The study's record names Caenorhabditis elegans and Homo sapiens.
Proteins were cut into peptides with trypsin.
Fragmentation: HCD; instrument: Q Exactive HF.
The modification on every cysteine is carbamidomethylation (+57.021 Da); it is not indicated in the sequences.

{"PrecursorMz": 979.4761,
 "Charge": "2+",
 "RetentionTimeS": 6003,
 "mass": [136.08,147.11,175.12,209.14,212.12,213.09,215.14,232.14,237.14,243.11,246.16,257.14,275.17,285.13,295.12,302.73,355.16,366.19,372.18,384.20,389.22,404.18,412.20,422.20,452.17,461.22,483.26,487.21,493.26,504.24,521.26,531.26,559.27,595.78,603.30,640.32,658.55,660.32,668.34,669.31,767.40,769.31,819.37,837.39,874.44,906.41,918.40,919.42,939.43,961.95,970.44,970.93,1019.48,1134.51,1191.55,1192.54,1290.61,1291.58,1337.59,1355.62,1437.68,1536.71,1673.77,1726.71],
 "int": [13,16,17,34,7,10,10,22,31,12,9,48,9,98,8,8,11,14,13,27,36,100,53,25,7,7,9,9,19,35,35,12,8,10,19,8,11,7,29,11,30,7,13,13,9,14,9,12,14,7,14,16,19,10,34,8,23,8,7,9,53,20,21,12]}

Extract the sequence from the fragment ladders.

The neutral mass calculated from the precursor m/z 979.4761 and charge 2+ is 1956.938 Da.

Reading the y ions from the C-terminus, with water plus a proton (19.018) as the start:
y1 147.11: +128.09 = K
y2 275.17: +128.06 = Q
y3 389.22: +114.05 = N
y4 504.24: +115.02 = D
y5 603.30: +99.06 = V
y7 819.37: +216.07 = maybe D + T, or E + S; order not shown
y8 906.41: +87.04 = S
y9 1019.48: +113.07 = L/I
y10 1134.51: +115.03 = D
y? 1290.61: +156.10 = maybe R, or G + V; order not shown
y? 1437.68: +147.07 = F
MH+ - last y ion: 520.26 = a gap of unknown composition

In the b series, reading runs from the N-terminus and begins at a proton (1.007):
b2 285.13: +284.12 = maybe F + H; order not shown
b3 422.20: +137.07 = H
b4 521.26: +99.06 = V
b5 668.34: +147.08 = F
b6 767.40: +99.06 = V
b8 939.43: +172.03 = maybe D + G; order not shown
b? 1355.62: +416.19 = a gap of unknown composition

The complement of y 1134.51 lies 57.04 from b 767.40: G

The steps fix [gap 284.12]HVFVGDLS[gap 216.07]VDNQK, where a mass stands for residues that they leave open. Read L as L or I.

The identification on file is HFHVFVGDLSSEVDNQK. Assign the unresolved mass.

The gap of 284.12 is HF, calculated 284.127.
The gap of 216.07 is SE, calculated 216.075.
Total: 1956.933 Da calculated, 1956.938 Da from the precursor.

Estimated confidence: 0.99
Interpreted peaks: y1 +K (147.11), y2 +Q (275.17), y3 +N (389.22), y4 +D (504.24), y5 +V (603.30), y7 +SE (819.37), y8 +S (906.41), y9 +L (1019.48), y10 +D (1134.51), y11 +G (1191.55), y12 +V (1290.61), y13 +F (1437.68), b2 +HF (285.13), b3 +H (422.20), b4 +V (521.26), b5 +F (668.34), b6 +V (767.40), b8 +GD (939.43), b12 (1355.62), y3-NH3 (372.18), y4-NH3 (487.21), y10-NH3²⁺ (559.27), b3-H2O (404.18), b8-H2O²⁺ (461.22), b12-H2O (1337.59), b12-H2O²⁺ (669.31), a2 (257.14), a4 (493.26), int. HV-CO (209.14), int. HV (237.14), int. NQ (243.11), int. FHV (384.20)